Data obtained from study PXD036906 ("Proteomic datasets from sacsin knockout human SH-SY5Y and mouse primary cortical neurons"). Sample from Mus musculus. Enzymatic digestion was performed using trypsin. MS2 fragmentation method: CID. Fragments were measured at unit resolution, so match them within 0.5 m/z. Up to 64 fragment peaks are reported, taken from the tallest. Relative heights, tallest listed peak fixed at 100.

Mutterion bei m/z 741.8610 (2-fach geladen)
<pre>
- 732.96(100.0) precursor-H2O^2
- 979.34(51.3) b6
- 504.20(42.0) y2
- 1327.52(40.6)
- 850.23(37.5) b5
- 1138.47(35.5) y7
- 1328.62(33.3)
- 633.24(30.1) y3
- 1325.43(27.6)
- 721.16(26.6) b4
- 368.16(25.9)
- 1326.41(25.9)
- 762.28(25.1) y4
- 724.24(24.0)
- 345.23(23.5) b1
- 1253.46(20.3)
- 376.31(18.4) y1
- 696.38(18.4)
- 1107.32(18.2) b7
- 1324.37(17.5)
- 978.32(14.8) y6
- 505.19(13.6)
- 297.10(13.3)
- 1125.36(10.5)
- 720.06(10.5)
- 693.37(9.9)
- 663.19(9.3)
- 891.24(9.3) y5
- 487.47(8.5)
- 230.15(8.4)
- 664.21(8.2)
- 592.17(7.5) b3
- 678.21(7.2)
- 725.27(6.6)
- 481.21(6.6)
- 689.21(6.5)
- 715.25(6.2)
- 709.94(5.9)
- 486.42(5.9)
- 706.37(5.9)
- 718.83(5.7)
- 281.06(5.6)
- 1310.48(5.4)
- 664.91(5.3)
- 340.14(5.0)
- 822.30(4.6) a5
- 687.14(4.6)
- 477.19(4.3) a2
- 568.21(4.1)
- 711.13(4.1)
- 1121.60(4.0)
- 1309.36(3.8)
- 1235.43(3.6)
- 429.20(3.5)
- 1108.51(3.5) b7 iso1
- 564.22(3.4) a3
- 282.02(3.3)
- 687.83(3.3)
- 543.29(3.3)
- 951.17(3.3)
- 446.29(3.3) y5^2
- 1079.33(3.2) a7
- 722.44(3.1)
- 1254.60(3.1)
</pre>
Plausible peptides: {"(tmt)-DC(cam)SEEEQK(tmt)": 0.99}
Chemical formula: C54[13C]8H101N13[15N]2O24S
Theoretical neutral mass: 1481.7074 Da
Precursor error: +0.1 ppm
Matched intensity: 51%
Bond coverage: 7 of 7
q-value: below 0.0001
Protein match: Ubiquitin carboxyl-terminal hydrolase MINDY-3 (Mindy3, Q9CV28)
Position in protein: 76-83
Residues whose order the peaks leave open: none